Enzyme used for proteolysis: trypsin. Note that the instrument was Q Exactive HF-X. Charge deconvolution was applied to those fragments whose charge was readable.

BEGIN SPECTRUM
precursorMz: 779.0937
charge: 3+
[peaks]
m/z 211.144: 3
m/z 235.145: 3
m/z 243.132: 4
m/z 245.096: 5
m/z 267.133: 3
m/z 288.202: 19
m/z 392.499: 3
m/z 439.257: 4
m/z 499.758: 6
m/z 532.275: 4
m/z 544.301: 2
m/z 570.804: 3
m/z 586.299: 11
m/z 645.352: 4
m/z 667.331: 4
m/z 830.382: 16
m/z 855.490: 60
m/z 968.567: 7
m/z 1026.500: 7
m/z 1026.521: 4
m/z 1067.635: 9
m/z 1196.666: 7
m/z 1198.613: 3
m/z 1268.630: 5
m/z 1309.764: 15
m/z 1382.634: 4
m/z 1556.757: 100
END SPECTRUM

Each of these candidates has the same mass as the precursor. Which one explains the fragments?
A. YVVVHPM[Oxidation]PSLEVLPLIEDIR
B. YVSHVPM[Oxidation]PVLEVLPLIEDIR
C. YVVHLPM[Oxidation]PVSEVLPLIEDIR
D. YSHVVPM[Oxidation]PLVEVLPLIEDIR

B, sequence YVSHVPM[Oxidation]PVLEVLPLIEDIR. Compare the matched b and y ions: 10 for A, 12 for B, 8 for C and 10 for D.

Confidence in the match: secure
Assignments:
211.144 → int LP
235.145 → a2
243.132 → int LE
245.096 → int PM[Oxidation]
288.202 → y2
532.275 → y4
586.299 → b5
645.352 → y5
830.382 → b7
855.490 → y7
968.567 → y8
1026.500 → b9
1067.635 → y9
1196.666 → y10
1268.630 → b11
1309.764 → y11